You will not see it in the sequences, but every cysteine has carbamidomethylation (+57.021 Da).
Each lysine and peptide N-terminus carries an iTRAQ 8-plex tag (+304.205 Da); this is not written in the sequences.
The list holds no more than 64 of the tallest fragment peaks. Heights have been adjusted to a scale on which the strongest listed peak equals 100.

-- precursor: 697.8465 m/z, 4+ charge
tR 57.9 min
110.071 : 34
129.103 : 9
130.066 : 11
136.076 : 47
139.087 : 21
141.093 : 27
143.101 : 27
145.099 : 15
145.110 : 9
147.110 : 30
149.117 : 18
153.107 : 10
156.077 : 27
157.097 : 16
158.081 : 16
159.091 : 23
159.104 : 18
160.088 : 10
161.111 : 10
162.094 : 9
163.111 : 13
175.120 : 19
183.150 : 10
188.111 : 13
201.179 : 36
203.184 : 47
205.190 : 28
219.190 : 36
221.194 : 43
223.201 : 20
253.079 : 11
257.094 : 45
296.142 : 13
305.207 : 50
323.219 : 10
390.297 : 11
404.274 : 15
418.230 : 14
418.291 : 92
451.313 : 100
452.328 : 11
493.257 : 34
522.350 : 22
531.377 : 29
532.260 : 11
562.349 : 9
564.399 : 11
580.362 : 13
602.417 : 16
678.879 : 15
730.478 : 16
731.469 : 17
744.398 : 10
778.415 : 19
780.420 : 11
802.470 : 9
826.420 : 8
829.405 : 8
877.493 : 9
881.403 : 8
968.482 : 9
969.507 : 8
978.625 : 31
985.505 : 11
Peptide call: ILAQM[Oxidation]TGTEYMQDPDEEALRR selected as M+1
Chance of being right: 0.30
Also possible: ILAQMTGTEYM[Oxidation]QDPDEEALRR selected as M+1, probability 0.30
Ion assignments (best match): b1 (418.29) | imm. Y (136.08) | y8 2+ (493.26) | b2 (531.38) | y1 (175.12) | b4 (730.48) | b3 (602.42) | a1 (390.30) | y8 (985.51) | y8-NH3 (968.48)

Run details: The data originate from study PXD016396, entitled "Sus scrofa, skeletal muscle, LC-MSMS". Sample species: Sus scrofa domesticus. Proteins were cut into peptides with trypsin. Instrument and fragmentation method: Orbitrap Fusion, HCD.